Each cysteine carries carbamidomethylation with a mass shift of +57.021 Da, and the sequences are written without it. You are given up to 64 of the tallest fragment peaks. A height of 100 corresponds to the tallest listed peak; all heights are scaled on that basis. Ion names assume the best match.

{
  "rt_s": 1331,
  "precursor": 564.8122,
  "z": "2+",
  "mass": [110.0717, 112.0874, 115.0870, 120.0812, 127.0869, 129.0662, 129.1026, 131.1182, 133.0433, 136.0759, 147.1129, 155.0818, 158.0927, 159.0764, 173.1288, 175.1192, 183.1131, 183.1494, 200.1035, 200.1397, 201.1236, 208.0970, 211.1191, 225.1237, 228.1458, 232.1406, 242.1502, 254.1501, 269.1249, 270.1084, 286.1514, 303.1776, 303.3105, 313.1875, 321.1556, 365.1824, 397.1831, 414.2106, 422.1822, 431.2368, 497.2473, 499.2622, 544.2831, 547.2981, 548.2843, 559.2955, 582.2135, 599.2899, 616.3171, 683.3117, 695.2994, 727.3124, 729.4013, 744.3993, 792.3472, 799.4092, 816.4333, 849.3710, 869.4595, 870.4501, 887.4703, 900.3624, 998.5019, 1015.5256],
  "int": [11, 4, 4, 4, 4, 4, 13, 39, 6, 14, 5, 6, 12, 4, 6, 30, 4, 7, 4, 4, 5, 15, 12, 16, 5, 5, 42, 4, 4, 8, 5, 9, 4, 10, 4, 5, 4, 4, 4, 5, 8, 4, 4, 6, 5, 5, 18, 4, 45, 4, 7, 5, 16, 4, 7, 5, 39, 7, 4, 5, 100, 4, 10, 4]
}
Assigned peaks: 175.1192 [y1 +R], 303.1776 [y2 +Q], 431.2368 [y3 +Q], 559.2955 [y4 +Q], 616.3171 [y5 +G], 729.4013 [y6 +L], 816.4333 [y7 +S], 887.4703 [y8 +A], 1015.5256 [y9 +Q], 242.1502 [b2 +LQ], 313.1875 [b3 +A], 158.0927 [y1-NH3], 286.1514 [y2-NH3], 414.2106 [y3-NH3], 599.2899 [y5-NH3], 799.4092 [y7-NH3], 869.4595 [y8-H2O], 870.4501 [y8-NH3], 998.5019 [y9-NH3], 499.2622 [y9-H2O^2], 225.1237 [b2-NH3], 159.0764 [int(AS)], 173.1288 [int(SL-CO)], 183.1131 [int(SL-H2O)], 200.1035 [int(QA)], 201.1236 [int(SL)], 112.0874 [imm. R-NH3]
First choice: LQASLGQQQR
Estimated probability: 0.99
Could also be: nothing close
Modifications: none
Mass error: +4.5 ppm
Cleavages seen: 9 of 9
Protein: Cilium assembly protein DZIP1L (Dzip1l, Q499E4)
Position in protein: 115-124

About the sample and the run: The sample derives from Mus musculus. Cleaved with trypsin. The fragmentation method was HCD, and the measurements were made on Q Exactive HF.